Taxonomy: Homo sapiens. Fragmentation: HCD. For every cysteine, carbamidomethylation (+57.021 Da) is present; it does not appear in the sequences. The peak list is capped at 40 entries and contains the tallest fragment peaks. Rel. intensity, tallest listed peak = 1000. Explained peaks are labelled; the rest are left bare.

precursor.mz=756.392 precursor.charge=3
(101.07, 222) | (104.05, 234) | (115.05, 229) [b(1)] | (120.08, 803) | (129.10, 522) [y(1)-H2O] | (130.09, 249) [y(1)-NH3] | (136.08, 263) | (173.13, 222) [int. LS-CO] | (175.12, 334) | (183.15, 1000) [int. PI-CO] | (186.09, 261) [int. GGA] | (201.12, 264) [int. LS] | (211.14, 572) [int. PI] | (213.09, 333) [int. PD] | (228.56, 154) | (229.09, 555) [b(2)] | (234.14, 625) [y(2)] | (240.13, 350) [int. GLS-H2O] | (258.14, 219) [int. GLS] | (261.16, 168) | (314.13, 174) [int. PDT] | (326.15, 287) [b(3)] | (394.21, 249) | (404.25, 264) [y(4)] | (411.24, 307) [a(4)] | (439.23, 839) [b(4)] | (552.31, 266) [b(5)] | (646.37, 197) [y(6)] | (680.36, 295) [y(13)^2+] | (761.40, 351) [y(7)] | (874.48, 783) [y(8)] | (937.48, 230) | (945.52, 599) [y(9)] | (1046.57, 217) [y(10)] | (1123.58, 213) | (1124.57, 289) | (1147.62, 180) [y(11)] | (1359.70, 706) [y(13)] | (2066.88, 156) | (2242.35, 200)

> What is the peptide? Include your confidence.
#1 (carb)-ANPIIGNGGAPDTTALDELGLSK [secure]

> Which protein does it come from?
Carbamoyl-phosphate synthase [ammonia], mitochondrial (CPS1, P31327), residues 97 to 119.

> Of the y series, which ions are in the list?
y2, y4, y6, y7, y8, y9, y10, y11 and y13.